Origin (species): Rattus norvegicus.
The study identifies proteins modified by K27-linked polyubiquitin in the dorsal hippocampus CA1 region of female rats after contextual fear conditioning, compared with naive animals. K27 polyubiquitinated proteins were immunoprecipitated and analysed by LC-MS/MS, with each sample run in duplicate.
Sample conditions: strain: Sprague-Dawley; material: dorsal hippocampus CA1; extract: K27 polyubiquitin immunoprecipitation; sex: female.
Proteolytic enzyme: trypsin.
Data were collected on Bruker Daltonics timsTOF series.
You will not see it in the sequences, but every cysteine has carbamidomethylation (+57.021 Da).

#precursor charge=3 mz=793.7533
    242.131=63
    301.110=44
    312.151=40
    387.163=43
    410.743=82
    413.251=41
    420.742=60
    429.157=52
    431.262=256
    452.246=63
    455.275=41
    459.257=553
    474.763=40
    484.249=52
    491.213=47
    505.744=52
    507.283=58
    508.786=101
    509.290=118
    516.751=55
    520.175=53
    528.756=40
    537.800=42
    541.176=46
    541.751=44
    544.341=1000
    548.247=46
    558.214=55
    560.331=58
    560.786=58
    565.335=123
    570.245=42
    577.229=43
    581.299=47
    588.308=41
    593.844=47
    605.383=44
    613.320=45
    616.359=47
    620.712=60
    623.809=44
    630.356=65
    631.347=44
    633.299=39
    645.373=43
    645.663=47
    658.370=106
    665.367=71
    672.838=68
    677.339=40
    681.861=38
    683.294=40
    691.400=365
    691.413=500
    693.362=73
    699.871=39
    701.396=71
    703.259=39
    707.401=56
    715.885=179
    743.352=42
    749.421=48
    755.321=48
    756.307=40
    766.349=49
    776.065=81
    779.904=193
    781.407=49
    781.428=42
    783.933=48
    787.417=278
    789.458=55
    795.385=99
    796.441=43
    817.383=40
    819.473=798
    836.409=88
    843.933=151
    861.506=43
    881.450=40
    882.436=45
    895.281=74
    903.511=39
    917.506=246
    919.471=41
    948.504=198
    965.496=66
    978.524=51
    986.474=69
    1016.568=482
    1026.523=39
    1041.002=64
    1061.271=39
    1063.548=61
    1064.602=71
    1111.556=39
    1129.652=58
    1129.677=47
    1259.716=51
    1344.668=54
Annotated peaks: none
Candidate sequences: unknown